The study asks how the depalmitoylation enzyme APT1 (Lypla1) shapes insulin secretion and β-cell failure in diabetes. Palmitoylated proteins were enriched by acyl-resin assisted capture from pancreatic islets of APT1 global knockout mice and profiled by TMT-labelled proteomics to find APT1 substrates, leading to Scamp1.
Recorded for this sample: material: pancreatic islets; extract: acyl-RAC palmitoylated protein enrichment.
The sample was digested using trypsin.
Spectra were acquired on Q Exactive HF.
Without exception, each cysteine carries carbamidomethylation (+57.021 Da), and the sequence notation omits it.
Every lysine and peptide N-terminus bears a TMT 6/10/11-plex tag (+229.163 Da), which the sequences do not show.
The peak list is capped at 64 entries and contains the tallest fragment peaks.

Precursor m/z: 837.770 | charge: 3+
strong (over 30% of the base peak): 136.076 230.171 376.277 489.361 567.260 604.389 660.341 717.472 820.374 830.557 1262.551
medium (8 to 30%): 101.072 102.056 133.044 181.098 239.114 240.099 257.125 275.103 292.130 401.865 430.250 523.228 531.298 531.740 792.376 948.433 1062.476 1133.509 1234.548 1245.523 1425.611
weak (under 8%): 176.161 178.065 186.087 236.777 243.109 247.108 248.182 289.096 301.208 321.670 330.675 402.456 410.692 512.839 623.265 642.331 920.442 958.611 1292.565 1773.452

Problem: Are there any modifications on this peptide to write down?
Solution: None.

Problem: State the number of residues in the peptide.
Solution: It has 17 residues.

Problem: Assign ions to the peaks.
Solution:
  376.28 y1
  489.36 y2
  604.39 y3
  717.47 y4
  830.56 y5
  958.61 y6
  301.21 b1
  430.25 b2
  531.30 b3
  660.34 b4
  820.37 b5
  948.43 b6
  1062.48 b7
  1133.51 b8
  1262.55 b9
  1425.61 b10
  642.33 b4-H2O
  1245.52 b9-NH3
  792.38 a5
  920.44 a6
  186.09 int. NA
  243.11 int. QN
  257.13 int. QQ
  289.10 int. CQ
  292.13 int. YQ
  101.07 immonium Q
  102.06 immonium E
  133.04 immonium C(cam)
  136.08 immonium Y
  230.17 tag ion

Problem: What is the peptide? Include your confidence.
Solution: AETECQNAEYQQLLDIK, probability 0.99

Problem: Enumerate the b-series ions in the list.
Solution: b1, b2, b3, b4, b5, b6, b7, b8, b9 and b10.

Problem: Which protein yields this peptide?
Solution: Keratin, type I cytoskeletal 10 (Krt10, P02535), residues 421 to 437.